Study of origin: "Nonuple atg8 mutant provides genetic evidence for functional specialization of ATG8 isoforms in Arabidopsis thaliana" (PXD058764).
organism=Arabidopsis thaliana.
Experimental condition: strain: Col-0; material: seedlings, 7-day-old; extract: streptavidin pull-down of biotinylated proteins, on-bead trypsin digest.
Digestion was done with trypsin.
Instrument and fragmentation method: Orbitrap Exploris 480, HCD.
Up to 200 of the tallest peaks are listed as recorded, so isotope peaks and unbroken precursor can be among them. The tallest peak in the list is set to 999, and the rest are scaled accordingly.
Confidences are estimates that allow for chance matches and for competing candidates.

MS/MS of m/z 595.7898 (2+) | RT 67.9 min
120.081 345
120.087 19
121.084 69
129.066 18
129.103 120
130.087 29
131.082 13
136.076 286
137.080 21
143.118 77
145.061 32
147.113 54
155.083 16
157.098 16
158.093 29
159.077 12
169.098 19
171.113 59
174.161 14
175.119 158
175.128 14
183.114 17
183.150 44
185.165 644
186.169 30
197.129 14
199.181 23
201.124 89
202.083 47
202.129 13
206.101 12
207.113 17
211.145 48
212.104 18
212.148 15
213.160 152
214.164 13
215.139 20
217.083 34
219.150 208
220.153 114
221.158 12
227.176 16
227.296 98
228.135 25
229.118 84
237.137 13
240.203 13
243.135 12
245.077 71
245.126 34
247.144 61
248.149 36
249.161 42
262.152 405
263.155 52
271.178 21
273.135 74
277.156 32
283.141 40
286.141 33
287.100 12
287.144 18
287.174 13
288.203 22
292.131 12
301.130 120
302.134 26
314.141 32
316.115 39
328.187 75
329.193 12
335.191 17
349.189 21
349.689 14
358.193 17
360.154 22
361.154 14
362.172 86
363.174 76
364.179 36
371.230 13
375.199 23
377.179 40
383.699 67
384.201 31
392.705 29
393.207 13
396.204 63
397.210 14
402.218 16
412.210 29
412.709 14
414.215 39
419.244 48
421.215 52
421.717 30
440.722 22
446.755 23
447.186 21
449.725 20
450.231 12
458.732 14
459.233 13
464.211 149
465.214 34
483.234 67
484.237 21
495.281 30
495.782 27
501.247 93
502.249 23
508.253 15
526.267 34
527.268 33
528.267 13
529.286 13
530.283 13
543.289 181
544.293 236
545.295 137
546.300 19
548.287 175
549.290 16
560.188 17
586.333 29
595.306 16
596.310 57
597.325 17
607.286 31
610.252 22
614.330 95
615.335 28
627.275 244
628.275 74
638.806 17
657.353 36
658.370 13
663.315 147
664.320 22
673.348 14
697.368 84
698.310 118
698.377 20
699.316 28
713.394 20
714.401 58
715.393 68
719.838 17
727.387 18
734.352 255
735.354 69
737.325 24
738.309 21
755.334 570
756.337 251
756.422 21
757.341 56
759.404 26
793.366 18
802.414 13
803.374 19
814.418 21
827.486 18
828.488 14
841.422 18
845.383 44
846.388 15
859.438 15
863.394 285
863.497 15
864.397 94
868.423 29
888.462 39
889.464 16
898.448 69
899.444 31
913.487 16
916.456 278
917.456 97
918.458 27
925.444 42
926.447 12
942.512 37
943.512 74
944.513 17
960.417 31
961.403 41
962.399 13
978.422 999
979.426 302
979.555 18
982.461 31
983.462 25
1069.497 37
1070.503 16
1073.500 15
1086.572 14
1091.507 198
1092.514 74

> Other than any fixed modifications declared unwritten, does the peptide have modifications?
None to report.

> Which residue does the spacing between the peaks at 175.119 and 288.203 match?
Measured gap 113.084 versus residue mass 113.084: a match to leucine or isoleucine (L/I).

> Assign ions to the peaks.
175.119 y1+; 288.203 y2+; 419.244 y3+; 548.287 y4+; 663.315 y5+; 734.352 y6+; 863.394 y7+; 978.422 y8+; 1091.507 y9+; 213.160 b2+; 328.187 b3+; 158.093 y1-NH3+; 271.178 y2-NH3+; 402.218 y3-NH3+; 845.383 y7-H2O+; 960.417 y8-H2O+; 961.403 y8-NH3+; 1073.500 y9-H2O+; 185.165 a2+; 316.115 int DEA; 186.169 a2+ 13C; 214.164 b2+ 13C; 329.193 b3+ 13C; 549.290 y4+ 13C; 664.320 y5+ 13C; 735.354 y6+ 13C; 846.388 y7-H2O+ 13C; 864.397 y7+ 13C; 962.399 y8-NH3+ 13C; 979.426 y8+ 13C; 1092.514 y9+ 13C

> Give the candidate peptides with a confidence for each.
VLDEADEMLR (confident, 99%)

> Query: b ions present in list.
b2 and b3.

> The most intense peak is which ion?
m/z 978.422: y8+, the last 8 residues (DEADEMLR), charge 1+.

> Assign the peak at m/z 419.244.
m/z 419.244 is due to y3+, that is, the last 3 residues (MLR), charge 1+.